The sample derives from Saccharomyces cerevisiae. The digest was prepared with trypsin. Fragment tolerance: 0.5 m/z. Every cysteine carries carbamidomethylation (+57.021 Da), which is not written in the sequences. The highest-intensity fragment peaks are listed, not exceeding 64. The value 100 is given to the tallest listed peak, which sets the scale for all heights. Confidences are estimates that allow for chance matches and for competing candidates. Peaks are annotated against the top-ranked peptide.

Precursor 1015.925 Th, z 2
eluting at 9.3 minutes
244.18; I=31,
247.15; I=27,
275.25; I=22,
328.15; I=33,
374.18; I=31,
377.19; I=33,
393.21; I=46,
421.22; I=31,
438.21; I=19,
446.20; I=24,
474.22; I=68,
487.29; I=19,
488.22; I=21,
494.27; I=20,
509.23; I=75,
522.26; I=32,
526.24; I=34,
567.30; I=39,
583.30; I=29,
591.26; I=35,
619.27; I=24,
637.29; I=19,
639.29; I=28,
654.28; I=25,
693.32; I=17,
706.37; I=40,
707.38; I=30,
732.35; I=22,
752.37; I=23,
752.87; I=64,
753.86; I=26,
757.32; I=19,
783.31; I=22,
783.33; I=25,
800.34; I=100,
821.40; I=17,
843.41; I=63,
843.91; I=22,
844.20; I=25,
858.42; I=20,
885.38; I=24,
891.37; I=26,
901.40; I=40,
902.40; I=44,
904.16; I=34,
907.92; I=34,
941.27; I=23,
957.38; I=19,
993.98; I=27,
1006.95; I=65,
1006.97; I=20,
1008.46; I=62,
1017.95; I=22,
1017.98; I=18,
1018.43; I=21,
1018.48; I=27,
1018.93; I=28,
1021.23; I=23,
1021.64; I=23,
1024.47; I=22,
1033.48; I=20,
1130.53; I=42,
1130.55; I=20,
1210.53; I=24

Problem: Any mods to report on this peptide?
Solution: No, none.

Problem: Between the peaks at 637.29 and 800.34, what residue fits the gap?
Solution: The gap equals 163.05 and corresponds to tyrosine (Y), which has a residue mass of 163.06.

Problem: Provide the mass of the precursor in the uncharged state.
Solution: By the relation M = (m/z − 1.00728) × 2, M is 2029.835 Da.

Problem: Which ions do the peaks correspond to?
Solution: 275.25 y2, 328.15 b3-H2O, 487.29 y4-H2O, 488.22 y4-NH3, 509.23 b4, 619.27 b5-H2O, 637.29 b5, 706.37 y6, 783.33 b6-NH3, 800.34 b6, 821.40 y7, 843.41 y14++, 901.40 b7, 907.92 y15++, 1006.95 parent-H2O++, 1033.48 y9, 1130.53 y10, 1210.53 b10

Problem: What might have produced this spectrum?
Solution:
1) DTEYQYTPPDDNSDDKK | 99%

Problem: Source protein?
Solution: Putative uncharacterized protein YHR045W (YHR045W, P38775), residues 234 to 250.

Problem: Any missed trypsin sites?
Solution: Cleavage did not occur after K16; the total is 1.